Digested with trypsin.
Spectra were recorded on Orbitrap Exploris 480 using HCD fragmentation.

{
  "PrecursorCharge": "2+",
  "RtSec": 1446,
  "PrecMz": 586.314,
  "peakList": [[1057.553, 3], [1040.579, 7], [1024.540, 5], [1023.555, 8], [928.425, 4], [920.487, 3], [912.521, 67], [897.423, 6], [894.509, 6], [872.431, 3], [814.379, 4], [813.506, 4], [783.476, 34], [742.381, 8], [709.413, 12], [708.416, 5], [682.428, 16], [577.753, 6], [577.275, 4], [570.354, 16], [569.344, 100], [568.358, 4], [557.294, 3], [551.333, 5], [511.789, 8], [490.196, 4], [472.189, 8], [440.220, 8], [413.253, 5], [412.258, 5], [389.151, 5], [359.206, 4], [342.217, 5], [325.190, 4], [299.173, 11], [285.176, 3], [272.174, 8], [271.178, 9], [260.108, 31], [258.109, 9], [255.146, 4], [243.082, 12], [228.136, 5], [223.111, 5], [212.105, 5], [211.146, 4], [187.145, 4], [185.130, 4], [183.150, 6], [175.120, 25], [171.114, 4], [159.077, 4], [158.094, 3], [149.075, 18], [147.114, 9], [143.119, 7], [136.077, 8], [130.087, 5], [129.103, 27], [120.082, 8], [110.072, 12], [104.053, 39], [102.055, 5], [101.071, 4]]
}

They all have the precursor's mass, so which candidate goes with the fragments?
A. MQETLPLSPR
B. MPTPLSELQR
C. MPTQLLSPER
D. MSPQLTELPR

Choice A, MQETLPLSPR. In terms of matched b and y ions, the counts are 12 for A, 2 for B, 2 for C and 3 for D.

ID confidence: confident
Ion assignments:
imm(Q): 101.071
imm(E): 102.055
imm(M): 104.053
y1-NH3: 158.094
y1: 175.120
internal LP-CO: 183.150
internal LP: 211.146
b2-NH3: 243.082
y2-NH3: 255.146
internal QE: 258.109
b2: 260.108
y2: 272.174
y5^2: 285.176
y3: 359.206
b3: 389.151
b4-H2O: 472.189
b4: 490.196
y9-H2O^2: 511.789
y5-H2O: 551.333
y5: 569.344
y6: 682.428
y7: 783.476
y8-H2O: 894.509
y8: 912.521
y9-NH3: 1023.555
y9: 1040.579